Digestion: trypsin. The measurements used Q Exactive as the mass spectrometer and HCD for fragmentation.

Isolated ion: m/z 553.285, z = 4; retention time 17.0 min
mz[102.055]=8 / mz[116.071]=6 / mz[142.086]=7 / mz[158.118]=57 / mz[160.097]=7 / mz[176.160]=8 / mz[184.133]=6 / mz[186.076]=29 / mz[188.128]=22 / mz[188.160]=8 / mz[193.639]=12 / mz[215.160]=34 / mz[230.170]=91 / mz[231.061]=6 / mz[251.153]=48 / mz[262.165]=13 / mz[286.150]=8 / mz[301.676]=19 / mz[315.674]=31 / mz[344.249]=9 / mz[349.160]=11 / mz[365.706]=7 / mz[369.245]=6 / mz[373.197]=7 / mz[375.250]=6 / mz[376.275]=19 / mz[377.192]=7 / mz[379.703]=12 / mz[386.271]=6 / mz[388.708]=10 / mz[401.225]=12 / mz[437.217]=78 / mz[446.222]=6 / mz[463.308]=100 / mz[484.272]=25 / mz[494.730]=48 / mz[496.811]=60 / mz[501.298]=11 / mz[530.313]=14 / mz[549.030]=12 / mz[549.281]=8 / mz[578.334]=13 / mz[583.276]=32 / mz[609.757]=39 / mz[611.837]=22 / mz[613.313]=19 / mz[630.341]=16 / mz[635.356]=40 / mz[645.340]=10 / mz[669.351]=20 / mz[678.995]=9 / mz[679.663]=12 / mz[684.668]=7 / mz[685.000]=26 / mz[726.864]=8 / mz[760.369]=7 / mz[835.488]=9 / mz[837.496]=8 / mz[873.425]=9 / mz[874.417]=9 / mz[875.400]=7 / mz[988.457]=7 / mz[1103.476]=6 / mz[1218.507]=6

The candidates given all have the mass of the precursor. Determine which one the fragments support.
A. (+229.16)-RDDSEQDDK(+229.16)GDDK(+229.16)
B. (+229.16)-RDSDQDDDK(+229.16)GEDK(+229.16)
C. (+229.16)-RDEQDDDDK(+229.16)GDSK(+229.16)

C: (+229.16)-RDEQDDDDK(+229.16)GDSK(+229.16). Matched b and y ions: 5 for A, 5 for B and 24 for C.

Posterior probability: 99%
Peak annotations:
102.055  imm E
193.639  b1^2
230.170  cleaved tag
231.061  internal-DD
251.153  b2^2
315.674  b3^2
376.275  y1
379.703  b4^2
386.271  b1
437.217  b5^2
463.308  y2
484.272  b2-NH3
494.730  b6^2
496.811  y5^2
501.298  b2
530.313  internal-DK(+229.16)G
549.030  p-NH3^4
549.281  p-NH3^4 13C
578.334  y3
583.276  b11^3
609.757  b8^2
611.837  y7^2
613.313  b3-NH3
630.341  b3
635.356  y4
645.340  internal-DDK(+229.16)G
669.351  y8^2
726.864  y9^2
873.425  b5
874.417  b11^2
988.457  b6
1103.476  b7
1218.507  b8